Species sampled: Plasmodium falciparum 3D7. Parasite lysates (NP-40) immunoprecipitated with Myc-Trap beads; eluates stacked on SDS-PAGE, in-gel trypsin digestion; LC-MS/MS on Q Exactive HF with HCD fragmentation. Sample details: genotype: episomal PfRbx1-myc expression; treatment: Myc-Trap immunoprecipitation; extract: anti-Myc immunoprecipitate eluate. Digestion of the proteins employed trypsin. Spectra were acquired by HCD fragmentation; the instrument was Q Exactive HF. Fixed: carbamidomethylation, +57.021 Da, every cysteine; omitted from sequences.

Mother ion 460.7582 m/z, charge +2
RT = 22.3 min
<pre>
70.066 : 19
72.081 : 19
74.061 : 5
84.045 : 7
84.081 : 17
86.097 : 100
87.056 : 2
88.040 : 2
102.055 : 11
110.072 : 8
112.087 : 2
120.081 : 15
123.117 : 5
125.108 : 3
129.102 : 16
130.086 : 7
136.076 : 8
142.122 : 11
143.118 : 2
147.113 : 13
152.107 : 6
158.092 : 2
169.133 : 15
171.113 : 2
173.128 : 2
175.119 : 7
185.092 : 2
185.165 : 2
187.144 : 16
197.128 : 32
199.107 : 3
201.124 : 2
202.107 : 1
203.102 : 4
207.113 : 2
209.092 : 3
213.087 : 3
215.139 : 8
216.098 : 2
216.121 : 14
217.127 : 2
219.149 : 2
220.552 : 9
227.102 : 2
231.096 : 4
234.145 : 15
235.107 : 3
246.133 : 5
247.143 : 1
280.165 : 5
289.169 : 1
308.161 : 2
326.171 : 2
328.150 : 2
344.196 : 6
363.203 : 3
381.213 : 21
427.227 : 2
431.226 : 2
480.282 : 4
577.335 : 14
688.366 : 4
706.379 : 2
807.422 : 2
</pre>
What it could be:
#1 LTEPVFSK [99%]
Elemental formula: C43H69N9O13 | Precursor mass error: +0.4 ppm | Matched intensity: 77% | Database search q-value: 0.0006 | Species: Plasmodium falciparum | Precursor neutral mass: 919.502 Da
Ions assigned: imm L/I 86.097, b2-H2O 197.128, y3 381.213, imm P 70.066, imm V 72.081, imm K-NH3 84.081, a2 187.144, y1-H2O 129.102, y2 234.145, imm F 120.081, y5 577.335, y1 147.113, imm E 102.055, b2 215.139, y1-NH3 130.086, imm E-H2O 84.045, PVF internal 344.196, imm T 74.061, y5-H2O^2 280.165, TE internal 231.096, y6-H2O 688.366, TE-CO internal 203.102, y4 480.282, TE-H2O internal 213.087, y3-H2O 363.203, EP-H2O internal 209.092, FS internal 235.107, EP-CO internal 199.107, PVFS internal 431.226, b3-H2O 326.171, VF-CO internal 219.149, FS-CO internal 207.113, TEP internal 328.150, y6 706.379, EP internal 227.102, y7 807.422, VF internal 247.143, y5^2 289.169